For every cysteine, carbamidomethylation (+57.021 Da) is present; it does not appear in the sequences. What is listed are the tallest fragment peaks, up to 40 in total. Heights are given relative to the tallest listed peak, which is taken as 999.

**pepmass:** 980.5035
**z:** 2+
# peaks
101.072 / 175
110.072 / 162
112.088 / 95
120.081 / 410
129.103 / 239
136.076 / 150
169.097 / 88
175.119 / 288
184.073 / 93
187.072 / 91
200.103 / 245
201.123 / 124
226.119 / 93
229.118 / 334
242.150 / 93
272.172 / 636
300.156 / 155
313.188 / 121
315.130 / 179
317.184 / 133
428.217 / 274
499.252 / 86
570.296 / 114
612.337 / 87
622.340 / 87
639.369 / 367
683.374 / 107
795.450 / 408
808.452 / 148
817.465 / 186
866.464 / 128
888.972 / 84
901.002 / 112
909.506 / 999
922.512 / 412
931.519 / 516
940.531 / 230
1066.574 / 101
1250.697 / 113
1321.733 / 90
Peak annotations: 175.119 y1+ +R | 272.172 y2+ +P | 639.369 y5+ +PNR | 229.118 b2+ +LD | 300.156 b3+ +A | 428.217 b4+ +Q | 612.337 b6+ +LA | 683.374 b7+ +A | 622.340 y5-NH3+ | 1066.574 y10-H3PO4+ | 1250.697 y12-H3PO4+ | 1321.733 y13-H3PO4+ | 817.465 y16-H3PO4++ | 201.123 a2+ | 931.519 parent-H3PO4++ | 187.072 internal DA | 200.103 internal AQ | 242.150 internal QL | 313.188 internal AQL | 315.130 internal DAQ | 101.072 immonium Q | 112.088 immonium R-NH3
Leading candidate: LDAQLAALSLGTS[Phospho]PNRPR
Confidence: strong
Close rivals: LDAQLAALS[Phospho]LGTSPNRPR [very weak]
The fragments leave the site open.
Precursor error: -0.7 ppm
Measured neutral mass: 1958.992 Da
Order not fixed by the main ion series: L1-D2, L5-A6, L8-S13, P14-R16

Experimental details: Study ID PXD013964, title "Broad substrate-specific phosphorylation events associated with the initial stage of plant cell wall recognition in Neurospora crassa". The sample was prepared from Neurospora crassa. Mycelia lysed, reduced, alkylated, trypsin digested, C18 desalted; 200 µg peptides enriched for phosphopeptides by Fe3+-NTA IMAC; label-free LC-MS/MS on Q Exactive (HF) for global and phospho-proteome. Sample details: strain: FGSC 2489; genotype: wild type; medium: Vogel's salts, pre-grown on 2% sucrose; treatment: glucomannodextrins; dose: 2 mM; time: 2 minute; extract: IMAC phosphopeptide enrichment.